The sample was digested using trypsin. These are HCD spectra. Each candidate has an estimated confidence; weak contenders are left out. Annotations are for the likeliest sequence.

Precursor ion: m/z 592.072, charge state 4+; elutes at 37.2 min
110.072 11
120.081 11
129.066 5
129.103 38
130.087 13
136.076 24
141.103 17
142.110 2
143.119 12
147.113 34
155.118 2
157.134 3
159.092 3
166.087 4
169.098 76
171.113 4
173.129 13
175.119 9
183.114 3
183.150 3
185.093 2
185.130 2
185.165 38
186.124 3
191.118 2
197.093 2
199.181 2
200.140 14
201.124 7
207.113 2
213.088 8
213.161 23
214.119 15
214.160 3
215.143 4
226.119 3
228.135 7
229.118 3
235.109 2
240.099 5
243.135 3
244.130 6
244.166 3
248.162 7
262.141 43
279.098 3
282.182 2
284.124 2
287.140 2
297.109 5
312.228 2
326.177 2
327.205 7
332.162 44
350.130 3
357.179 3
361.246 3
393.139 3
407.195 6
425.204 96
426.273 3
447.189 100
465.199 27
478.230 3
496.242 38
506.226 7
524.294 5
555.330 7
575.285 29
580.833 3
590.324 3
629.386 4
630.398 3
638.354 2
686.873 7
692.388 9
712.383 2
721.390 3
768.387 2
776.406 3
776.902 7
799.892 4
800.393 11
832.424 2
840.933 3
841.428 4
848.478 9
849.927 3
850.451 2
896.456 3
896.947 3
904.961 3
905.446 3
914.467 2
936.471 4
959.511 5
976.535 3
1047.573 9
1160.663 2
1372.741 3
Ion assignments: {"Imm-H": 110.072, "y1-H2O": 129.103, "y1-NH3": 130.087, "y1": 147.113, "a2": 185.165, "b2": 213.161, "y2": 248.162, "b3": 312.228, "internal-LVN": 327.205, "internal-NIE": 357.179, "y3": 361.246, "b4": 426.273, "y10^2+": 524.294, "y5": 555.330, "y11^2+": 580.833, "y13^2+": 686.873, "y6": 692.388, "y14-H2O^2+": 712.383, "y14^2+": 721.390, "y15-H2O^2+": 776.406, "y15-NH3^2+": 776.902, "y16-NH3^2+": 840.933, "y16-NH3^2+ M+1": 841.428, "y8": 848.478, "y17-H2O^2+": 904.961, "y17-NH3^2+": 905.446, "y9-NH3": 959.511, "y9": 976.535, "y10": 1047.573, "y11": 1160.663, "y13": 1372.741}
Peptide matches:
- VLVNIEQQS[-18.0106]PDIAQGVHGHLTK (0.80)
- VLVNIE[-18.0106]QQSPDIAQGVHGHLTK (0.10)